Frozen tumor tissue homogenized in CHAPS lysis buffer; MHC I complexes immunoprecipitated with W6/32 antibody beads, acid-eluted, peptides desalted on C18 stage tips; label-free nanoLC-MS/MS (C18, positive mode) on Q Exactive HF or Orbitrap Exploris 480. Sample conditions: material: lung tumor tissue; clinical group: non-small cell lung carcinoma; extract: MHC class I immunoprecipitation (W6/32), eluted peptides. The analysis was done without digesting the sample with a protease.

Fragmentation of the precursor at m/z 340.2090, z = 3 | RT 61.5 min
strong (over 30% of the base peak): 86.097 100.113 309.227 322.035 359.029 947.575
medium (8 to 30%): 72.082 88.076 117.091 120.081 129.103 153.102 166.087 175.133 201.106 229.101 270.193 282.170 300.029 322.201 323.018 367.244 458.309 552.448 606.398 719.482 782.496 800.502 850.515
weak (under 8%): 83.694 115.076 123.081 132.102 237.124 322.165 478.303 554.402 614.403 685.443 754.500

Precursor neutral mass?
Take the m/z, subtract 1.00728, multiply what remains by 3, and you get 1017.605 Da.

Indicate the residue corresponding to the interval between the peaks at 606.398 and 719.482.
Subtraction gives 113.084, which matches the residue mass of leucine or isoleucine (L/I) (113.084).

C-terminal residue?
Phenylalanine, written F.

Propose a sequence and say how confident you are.
APMIKKIAF
Est. probability: 0.99
Not ruled out: -

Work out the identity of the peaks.
y8 at 947.58 | L/I immonium at 86.10 | F immonium at 120.08 | y7 at 850.52 | y6 at 719.48 | y1 at 166.09 | b7 at 782.50 | y5 at 606.40 | a7 at 754.50 | y2 at 237.12 | y4 at 478.30

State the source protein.
Telomere-associated protein RIF1 (RIF1, Q5UIP0), residues 286 to 294.

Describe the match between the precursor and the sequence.
Since the calculated m/z is 340.2088, the error works out to +0.6 ppm.

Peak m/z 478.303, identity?
The signal at m/z 478.303 corresponds to y4, namely the last 4 residues (KIAF), charge 1+.

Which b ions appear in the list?
b7.